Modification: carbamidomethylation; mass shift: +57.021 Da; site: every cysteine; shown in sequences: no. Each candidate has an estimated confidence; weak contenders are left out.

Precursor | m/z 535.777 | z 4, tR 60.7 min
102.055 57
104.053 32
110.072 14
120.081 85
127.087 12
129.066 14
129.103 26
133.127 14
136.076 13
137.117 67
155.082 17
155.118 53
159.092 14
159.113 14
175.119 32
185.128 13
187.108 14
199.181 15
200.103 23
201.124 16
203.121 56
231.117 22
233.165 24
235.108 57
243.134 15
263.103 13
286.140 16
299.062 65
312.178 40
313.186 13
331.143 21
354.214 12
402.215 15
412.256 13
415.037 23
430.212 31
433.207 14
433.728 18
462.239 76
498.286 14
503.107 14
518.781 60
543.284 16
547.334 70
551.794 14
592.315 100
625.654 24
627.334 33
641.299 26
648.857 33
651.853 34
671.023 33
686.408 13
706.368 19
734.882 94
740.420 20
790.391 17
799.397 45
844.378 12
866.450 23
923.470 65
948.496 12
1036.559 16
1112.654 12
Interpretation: VMAGALEGDIFIGPKAEEHR (50%); else VMAGALEGDLFIGPKAEEHR (50%)
Ion assignments, taking the likeliest candidate:
- y10²⁺, 592.315
- y13²⁺, 734.882
- immonium F, 120.081
- y8²⁺, 462.239
- y8, 923.470
- y9²⁺, 518.781
- immonium E, 102.055
- a2, 203.121
- y14²⁺, 799.397
- y2, 312.178
- y11²⁺, 648.857
- immonium M, 104.053
- y1, 175.119
- b5, 430.212
- y5, 641.299
- internal-AGA, 200.103
- y7, 866.450
- b2, 231.117
- internal-MAGA, 331.143
- y12²⁺, 706.368
- y7²⁺, 433.728
- internal-GP, 155.082
- y14-H2O²⁺, 790.391
- y9, 1036.559
- internal-GDI, 286.140
- internal-LE, 243.134
- a5, 402.215
- immonium H, 110.072
- internal-AG, 129.066
- internal-GDIF, 433.207
- internal-AGAL, 313.186
- internal-AL, 185.128
- internal-GP-CO, 127.087
- internal-GPKA, 354.214

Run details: The specimen is from Homo sapiens. Conditions of this sample: extract: whole proteome; method: triplex SILAC (light/medium/heavy), basic reversed-phase fractionation, Q Exactive; silac mix: light DMSO, medium lenalidomide 1 uM, heavy lenalidomide 10 uM; fraction: 09. Proteolytic enzyme: trypsin. Dissociation method: HCD.